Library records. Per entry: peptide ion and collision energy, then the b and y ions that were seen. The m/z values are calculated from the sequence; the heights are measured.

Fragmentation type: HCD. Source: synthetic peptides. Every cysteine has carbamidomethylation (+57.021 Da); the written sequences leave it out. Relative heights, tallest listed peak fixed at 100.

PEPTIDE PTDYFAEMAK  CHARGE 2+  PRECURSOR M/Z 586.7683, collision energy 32
- 147.113|47 (y1)
- 199.108|44 (b2)
- 218.150|33 (y2)
- 275.139|1 (y5++)
- 314.135|71 (b3)
- 349.190|43 (y3)
- 477.198|8 (b4)
- 478.233|30 (y4)
- 549.270|35 (y5)
- 624.266|8 (b5)
- 695.304|4 (b6)
- 696.339|44 (y6)
- 824.346|15 (b7)
- 859.402|42 (y7)
- 955.387|1 (b8)
- 974.429|72 (y8)
- 1075.476|100 (y9)

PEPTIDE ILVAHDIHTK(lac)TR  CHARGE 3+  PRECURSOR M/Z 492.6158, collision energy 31
- 175.119|55 (y1)
- 227.175|59 (b2)
- 325.187|4 (b6++)
- 326.244|5 (b3)
- 357.698|13 (y5++)
- 414.240|4 (y6++)
- 471.754|8 (y7++)
- 540.283|100 (y8++)
- 575.802|62 (y9++)
- 577.330|24 (y4)
- 625.336|74 (y10++)
- 649.367|8 (b6)
- 651.364|5 (b11++)
- 681.878|40 (y11++)
- 714.389|50 (y5)
- 827.473|30 (y6)
- 942.500|50 (y7)
- 1249.665|2 (y10)

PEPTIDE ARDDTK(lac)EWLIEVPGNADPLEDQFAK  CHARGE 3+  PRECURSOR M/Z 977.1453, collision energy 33
- 147.113|21 (y1)
- 183.113|7 (y3++)
- 218.150|6 (y2)
- 247.142|7 (y4++)
- 365.218|6 (y3)
- 369.177|6 (y6++)
- 458.199|12 (b4)
- 493.277|9 (y4)
- 537.746|46 (b8++)
- 594.288|19 (b9++)
- 608.304|14 (y5)
- 701.336|14 (y13++)
- 759.363|14 (b6)
- 888.406|62 (b7)
- 947.483|100 (y8)
- 1062.510|14 (y9)
- 1074.485|50 (b8)
- 1133.547|13 (y10)
- 1187.569|61 (b9)
- 1300.653|12 (b10)
- 1304.612|8 (y12)
- 1401.664|68 (y13)
- 1429.696|56 (b11)
- 1500.733|13 (y14)
- 1528.764|23 (b12)

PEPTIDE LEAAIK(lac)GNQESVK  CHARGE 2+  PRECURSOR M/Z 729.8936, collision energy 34
- 147.113|10 (y1)
- 243.134|5 (b2)
- 314.171|2 (b3)
- 385.208|65 (b4)
- 481.251|2 (y8++)
- 498.292|16 (b5)
- 537.793|3 (y9++)
- 698.408|3 (b6)
- 761.379|100 (y7)
- 961.495|73 (y8)
- 1074.579|85 (y9)

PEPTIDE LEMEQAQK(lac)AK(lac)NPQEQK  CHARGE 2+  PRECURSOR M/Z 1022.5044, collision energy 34
- 147.113|8 (y1)
- 243.134|45 (b2)
- 275.171|7 (y2)
- 374.174|6 (b3)
- 532.273|6 (y4)
- 629.325|100 (y5)
- 702.313|7 (b6)
- 708.345|6 (b11++)
- 743.368|32 (y6)
- 943.484|17 (y7)
- 1014.521|30 (y8)
- 1101.525|7 (b9)
- 1214.638|25 (y9)
- 1342.696|7 (y10)
- 1413.733|16 (y11)

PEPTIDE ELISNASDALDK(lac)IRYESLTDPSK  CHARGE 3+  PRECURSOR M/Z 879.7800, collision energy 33
- 147.113|10 (y1)
- 234.145|11 (y2)
- 243.134|51 (b2)
- 331.198|100 (y3)
- 356.218|4 (b3)
- 443.250|3 (b4)
- 446.225|8 (y4)
- 547.272|7 (y5)
- 628.330|2 (b6)
- 654.843|2 (y11++)
- 660.356|3 (y6)
- 747.388|7 (y7)
- 754.901|7 (y12++)
- 812.415|13 (y13++)
- 868.957|9 (y14++)
- 904.475|20 (y15++)
- 961.989|14 (y16++)
- 1005.505|40 (y17++)
- 1039.494|5 (y9)
- 1041.023|27 (y18++)
- 1098.045|19 (y19++)
- 1141.561|58 (y20++)
- 1195.595|5 (y10)
- 1198.103|14 (y21++)
- 1308.679|3 (y11)
- 1508.796|3 (y12)
- 1623.822|4 (y13)

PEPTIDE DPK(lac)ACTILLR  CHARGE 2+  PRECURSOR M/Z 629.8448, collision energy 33
- 175.119|51 (y1)
- 213.087|11 (b2)
- 288.203|15 (y2)
- 401.287|23 (y3)
- 413.203|100 (b3)
- 484.240|21 (b4)
- 514.371|15 (y4)
- 615.419|41 (y5)

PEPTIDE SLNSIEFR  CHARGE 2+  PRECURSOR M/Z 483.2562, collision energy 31
- 175.119|19 (y1)
- 201.123|34 (b2)
- 282.661|1 (y4++)
- 315.166|6 (b3)
- 322.187|19 (y2)
- 326.177|2 (y5++)
- 383.198|1 (y6++)
- 402.198|6 (b4)
- 439.740|1 (y7++)
- 451.230|27 (y3)
- 564.314|21 (y4)
- 651.346|40 (y5)
- 765.389|100 (y6)
- 791.393|1 (b7)
- 878.473|1 (y7)

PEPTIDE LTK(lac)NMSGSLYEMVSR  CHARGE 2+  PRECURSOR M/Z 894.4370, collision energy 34
- 175.119|49 (y1)
- 215.139|9 (b2)
- 262.151|18 (y2)
- 361.219|12 (y3)
- 446.216|8 (b8++)
- 492.260|21 (y4)
- 529.298|8 (b4)
- 621.302|15 (y5)
- 660.339|6 (b5)
- 687.313|4 (y12++)
- 784.366|30 (y6)
- 897.450|21 (y7)
- 984.482|19 (y8)
- 1041.503|53 (y9)
- 1128.535|100 (y10)
- 1259.576|57 (y11)
- 1373.619|56 (y12)
- 1573.735|8 (y13)

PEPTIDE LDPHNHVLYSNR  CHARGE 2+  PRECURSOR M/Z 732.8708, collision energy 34
- 175.119|17 (y1)
- 229.118|3 (b2)
- 289.162|3 (y2)
- 376.194|7 (y3)
- 463.230|4 (b4)
- 501.759|8 (y8++)
- 539.257|13 (y4)
- 570.289|29 (y9++)
- 577.273|2 (b5)
- 618.815|100 (y10++)
- 652.341|29 (y5)
- 676.329|2 (y11++)
- 714.332|2 (b6)
- 751.410|29 (y6)
- 813.400|2 (b7)
- 888.469|44 (y7)
- 1002.512|65 (y8)
- 1139.570|11 (y9)
- 1236.623|3 (y10)